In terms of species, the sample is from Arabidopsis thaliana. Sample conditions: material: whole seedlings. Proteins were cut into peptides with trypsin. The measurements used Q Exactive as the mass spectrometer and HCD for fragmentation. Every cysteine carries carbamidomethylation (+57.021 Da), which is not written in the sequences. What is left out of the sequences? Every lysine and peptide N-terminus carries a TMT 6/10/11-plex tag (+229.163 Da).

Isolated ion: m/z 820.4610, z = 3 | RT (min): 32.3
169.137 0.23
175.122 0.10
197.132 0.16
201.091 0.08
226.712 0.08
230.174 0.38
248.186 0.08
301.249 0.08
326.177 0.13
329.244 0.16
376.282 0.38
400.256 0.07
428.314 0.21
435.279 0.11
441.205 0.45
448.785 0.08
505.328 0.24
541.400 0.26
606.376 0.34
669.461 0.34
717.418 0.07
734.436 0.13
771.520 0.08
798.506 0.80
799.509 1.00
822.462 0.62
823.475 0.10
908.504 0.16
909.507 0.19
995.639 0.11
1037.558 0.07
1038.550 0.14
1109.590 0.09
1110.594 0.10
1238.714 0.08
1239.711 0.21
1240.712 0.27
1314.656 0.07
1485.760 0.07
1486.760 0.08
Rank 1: VVIQEPVEDLAESSQTEK
Confidence: firm, 99%
Modifications: only the fixed ones | Formula: C101[13C]8H181N23[15N]2O38 | Calculated monoisotopic mass: 2458.3208 Da | Mass error: +16.4 ppm | Intensity explained: 50% | Bond coverage: 12 of 17 | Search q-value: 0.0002 | Observed mass: 2458.361 Da | Order not shown by the fragments: P6-D9, L10-A11
Peak identities: whole tag (230.174), a1 (301.249), int. EPV (326.177), b1 (329.244), y1 (376.282), b2 (428.314), int. PVED (441.205), y2 (505.328), b3 (541.400), y3 (606.376), b4 (669.461), y4 (734.436), b5 (798.506), y6 (908.504), y7 (1037.558), b9 (1238.714)